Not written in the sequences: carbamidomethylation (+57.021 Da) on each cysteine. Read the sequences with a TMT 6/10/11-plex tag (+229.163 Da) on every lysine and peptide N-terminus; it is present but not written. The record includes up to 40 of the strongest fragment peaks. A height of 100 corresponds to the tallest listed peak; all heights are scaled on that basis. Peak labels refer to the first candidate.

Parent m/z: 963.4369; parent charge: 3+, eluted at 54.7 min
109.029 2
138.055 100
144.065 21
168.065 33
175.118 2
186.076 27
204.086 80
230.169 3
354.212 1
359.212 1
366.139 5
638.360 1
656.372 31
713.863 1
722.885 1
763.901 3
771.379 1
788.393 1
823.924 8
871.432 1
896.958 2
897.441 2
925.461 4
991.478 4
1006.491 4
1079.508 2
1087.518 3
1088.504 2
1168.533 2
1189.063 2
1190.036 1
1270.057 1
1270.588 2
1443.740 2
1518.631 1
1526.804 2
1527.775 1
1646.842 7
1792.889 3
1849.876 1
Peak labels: 175.118 [y1]; 656.372 [y6]; 359.212 [b1]; 788.393 [b5]; 354.212 [y3-NH3]; 638.360 [y6-H2O]; 771.379 [b5-NH3]; 138.055 [oxonium HexNAc fragment]; 144.065 [oxonium HexNAc fragment]; 168.065 [oxonium HexNAc-2H2O]; 186.076 [oxonium HexNAc-H2O]; 204.086 [oxonium HexNAc]; 366.139 [oxonium HexHexNAc]; 823.924 [Y1++]; 896.958 [Y1+Fuc++]; 925.461 [Y2++]; 1006.491 [Y3++]; 1087.518 [Y4++]; 1168.533 [Y5++]; 1443.740 [Y0]; 1646.842 [Y1]; 1792.889 [Y1+Fuc]; 230.169 [cleaved tag]
Suggested sequence: EN[+1444.5339]ISDPTSPVR
P(correct): 0.90
Lower-ranked matches: none close
Mods: an N-glycan of composition HexNAc4Hex3Fuc1 on N2; Molecular formula: C114[13C]4H195N20[15N]O61; Intensity explained: 92%; Bond coverage: 3 of 10; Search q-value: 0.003

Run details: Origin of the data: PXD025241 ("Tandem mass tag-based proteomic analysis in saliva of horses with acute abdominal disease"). Species of origin: Equus caballus. Sample details: material: saliva; mixed conditions: acute abdominal disease and healthy horses with pooled internal standard. Protein digestion was performed with trypsin. Instrument: Q Exactive Plus.